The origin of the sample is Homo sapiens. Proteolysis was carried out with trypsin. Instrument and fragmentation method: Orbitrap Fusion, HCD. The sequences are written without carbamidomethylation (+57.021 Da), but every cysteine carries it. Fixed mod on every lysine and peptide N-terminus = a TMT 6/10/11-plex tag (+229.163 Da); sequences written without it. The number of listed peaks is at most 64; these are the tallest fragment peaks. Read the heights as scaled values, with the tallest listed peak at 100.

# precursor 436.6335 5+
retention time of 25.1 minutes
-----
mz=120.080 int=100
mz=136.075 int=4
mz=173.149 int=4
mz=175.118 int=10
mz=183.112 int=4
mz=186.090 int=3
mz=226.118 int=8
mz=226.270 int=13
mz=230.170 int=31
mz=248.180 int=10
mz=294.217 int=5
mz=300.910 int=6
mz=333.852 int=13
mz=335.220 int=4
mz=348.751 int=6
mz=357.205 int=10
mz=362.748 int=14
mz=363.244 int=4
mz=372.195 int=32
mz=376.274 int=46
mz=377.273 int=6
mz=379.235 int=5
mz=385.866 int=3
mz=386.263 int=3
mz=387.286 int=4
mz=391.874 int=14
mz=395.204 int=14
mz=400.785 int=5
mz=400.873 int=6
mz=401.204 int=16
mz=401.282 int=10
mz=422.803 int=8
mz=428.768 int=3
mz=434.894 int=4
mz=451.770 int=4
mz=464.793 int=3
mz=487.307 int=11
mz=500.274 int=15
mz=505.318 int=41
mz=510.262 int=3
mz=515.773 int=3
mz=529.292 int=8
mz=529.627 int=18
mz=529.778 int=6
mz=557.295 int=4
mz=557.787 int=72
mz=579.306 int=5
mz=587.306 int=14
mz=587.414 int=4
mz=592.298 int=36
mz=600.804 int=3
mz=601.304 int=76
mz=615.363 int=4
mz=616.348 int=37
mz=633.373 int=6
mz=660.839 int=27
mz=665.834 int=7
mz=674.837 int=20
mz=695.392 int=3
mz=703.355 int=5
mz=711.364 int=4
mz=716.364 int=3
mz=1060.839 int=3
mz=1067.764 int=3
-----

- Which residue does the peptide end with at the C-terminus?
  Lysine (K)

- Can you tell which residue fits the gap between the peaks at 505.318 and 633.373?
  Between the peaks lies a gap of 128.055, matching glutamine (Q), for which the residue mass is 128.059.

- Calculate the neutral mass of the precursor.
  First m/z − 1.00728, then × 5: 2178.131 Da.

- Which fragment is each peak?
  m/z 120.08: F immonium
m/z 226.12: internal PQ
m/z 230.17: cleaved tag
m/z 294.22: b1^2+
m/z 333.85: b4^3+
m/z 357.21: y4-NH3^2+
m/z 362.75: b2^2+
m/z 372.20: b5^3+
m/z 376.27: y1
m/z 401.20: b6^3+
m/z 487.31: y2-H2O
m/z 500.27: b4^2+
m/z 505.32: y2
m/z 557.79: b5^2+
m/z 592.30: b6-H2O^2+
m/z 601.30: b6^2+
m/z 615.36: y3-H2O
m/z 616.35: y3-NH3
m/z 633.37: y3
m/z 665.83: b7-H2O^2+
m/z 674.84: b7^2+

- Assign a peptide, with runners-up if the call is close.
  KHCDDSFTPQEK (prob. 0.99)

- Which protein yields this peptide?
  Oxygen-dependent coproporphyrinogen-III oxidase, mitochondrial (CPOX, P36551), residues 371 to 382.

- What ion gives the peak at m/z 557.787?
  m/z 557.787 = b5^2+; the first 5 residues (KHCDD), charge 2+.

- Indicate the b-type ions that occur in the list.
  b1, b2, b4, b5, b6 and b7.